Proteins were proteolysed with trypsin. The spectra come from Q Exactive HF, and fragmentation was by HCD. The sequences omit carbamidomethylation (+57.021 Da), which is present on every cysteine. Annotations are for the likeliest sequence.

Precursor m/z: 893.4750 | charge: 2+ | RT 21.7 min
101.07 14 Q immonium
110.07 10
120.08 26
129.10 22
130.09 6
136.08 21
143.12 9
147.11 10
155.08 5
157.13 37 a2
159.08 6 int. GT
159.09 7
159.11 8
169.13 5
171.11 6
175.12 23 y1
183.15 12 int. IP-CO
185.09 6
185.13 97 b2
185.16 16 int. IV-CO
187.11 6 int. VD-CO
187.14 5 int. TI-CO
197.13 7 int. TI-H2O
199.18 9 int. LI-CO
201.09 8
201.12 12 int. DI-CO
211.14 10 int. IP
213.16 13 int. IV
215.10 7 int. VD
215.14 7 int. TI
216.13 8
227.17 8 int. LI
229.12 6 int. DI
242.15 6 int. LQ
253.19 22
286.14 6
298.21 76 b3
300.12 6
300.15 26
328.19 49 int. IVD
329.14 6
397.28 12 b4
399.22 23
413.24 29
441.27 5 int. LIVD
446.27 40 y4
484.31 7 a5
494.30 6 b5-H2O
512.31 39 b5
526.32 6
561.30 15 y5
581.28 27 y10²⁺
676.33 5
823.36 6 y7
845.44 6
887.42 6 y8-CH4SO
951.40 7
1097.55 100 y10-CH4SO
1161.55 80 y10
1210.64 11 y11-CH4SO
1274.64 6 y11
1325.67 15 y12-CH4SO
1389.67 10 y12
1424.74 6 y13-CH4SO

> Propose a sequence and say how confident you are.
ALIVDIPLQM(ox)DDGTIR [99%]